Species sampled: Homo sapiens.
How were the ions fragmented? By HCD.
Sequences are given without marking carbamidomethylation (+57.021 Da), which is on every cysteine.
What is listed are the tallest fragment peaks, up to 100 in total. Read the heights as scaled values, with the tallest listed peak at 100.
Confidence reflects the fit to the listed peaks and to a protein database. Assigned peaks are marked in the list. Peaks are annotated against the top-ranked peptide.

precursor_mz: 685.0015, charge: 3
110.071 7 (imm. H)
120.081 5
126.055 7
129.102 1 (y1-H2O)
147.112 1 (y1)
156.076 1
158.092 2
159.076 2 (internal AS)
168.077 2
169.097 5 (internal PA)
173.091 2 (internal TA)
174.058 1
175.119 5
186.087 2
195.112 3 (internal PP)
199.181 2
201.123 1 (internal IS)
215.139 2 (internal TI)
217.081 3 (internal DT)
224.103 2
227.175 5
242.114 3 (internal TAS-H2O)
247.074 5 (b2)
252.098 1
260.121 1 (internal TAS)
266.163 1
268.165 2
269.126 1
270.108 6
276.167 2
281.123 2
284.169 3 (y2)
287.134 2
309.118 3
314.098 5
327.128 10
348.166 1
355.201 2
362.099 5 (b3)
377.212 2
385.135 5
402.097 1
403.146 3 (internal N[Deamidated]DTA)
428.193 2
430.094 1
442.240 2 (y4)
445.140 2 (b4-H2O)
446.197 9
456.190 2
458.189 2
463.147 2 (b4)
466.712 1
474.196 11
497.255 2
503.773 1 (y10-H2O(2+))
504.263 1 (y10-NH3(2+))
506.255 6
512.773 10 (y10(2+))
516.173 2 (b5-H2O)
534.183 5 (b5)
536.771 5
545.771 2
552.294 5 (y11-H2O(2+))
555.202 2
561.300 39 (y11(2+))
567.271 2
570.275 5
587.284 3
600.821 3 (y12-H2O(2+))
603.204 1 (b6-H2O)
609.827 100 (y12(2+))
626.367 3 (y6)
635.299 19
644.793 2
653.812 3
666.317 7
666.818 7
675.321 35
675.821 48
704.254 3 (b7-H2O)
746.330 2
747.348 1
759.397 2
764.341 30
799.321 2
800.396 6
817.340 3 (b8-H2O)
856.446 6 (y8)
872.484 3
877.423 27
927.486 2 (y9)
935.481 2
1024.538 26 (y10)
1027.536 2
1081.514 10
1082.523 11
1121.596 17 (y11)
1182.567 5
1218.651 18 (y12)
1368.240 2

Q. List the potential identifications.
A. MN[Deamidated]DTASTIPPPATEAISAHK
Confidence: very high, 99%
Next best: nothing close

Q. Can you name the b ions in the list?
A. b2, b3, b4 and b5.

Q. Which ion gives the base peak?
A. m/z: 609.827 | Ion: y12(2+) | Description: the last 12 residues (PPPATEAISAHK), charge 2+

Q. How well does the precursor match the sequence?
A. Theory gives m/z 685.0017; the error is then -0.3 ppm.

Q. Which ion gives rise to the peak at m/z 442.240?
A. m/z 442.240 corresponds to y4, i.e. the last 4 residues (SAHK), charge 1+.